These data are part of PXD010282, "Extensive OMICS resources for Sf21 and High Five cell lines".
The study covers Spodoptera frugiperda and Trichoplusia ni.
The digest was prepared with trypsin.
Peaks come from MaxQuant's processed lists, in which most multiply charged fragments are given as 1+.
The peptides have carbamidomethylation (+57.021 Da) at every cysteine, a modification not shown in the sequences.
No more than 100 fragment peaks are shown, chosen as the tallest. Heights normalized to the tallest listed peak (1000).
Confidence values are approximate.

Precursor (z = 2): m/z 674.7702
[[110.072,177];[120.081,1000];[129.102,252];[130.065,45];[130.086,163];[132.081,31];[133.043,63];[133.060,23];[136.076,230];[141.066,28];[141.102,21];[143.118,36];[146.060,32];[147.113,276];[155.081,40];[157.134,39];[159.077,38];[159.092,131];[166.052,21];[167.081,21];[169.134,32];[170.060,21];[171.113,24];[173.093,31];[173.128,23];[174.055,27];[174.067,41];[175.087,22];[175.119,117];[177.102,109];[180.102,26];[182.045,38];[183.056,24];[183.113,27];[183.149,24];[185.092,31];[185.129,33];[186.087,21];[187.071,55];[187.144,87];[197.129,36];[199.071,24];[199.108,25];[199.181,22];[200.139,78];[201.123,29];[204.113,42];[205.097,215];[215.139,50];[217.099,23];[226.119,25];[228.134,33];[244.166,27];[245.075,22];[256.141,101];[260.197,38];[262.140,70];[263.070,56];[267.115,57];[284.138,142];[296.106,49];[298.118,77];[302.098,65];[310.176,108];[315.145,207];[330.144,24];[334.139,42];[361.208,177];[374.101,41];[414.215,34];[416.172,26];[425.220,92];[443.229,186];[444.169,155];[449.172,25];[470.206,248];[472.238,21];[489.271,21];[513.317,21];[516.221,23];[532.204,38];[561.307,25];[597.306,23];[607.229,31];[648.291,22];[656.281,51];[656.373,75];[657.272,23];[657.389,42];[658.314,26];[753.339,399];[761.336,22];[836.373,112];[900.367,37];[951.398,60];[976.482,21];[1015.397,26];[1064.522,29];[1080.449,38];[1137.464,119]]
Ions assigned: immonium F 120.081 | y1-H2O 129.102 | y1-NH3 130.086 | immonium C(cam) 133.043 | immonium Y 136.076 | y1 147.113 | internal GE-CO 159.077 | immonium W 159.092 | a2 177.102 | internal GE 187.071 | b2 205.097 | internal ED 245.075 | internal DM[Oxidation] 263.070 | internal PW 284.138 | internal GED 302.098 | y2 310.176 | b3 334.139 | internal PWC 444.169 | b4 449.172 | y3 470.206 | b5-CH4SO 532.204 | internal PWCY 607.229 | y4 656.281 | y5 753.339 | y6-CH4SO 836.373 | y6 900.367 | y7-CH4SO 951.398 | y7 1015.397 | y8-CH4SO 1080.449 | y9-CH4SO 1137.464
Ranked matches:
#1 FGEDM[Oxidation]PWCYK (99%)
Modified residues: oxidation on M5 | Formula: C61H81N13O18S2 | Precursor error: -0.4 ppm | Bonds covered: 8 of 9 | Measured neutral mass: 1347.526 Da | Order not shown by the fragments: F1-G2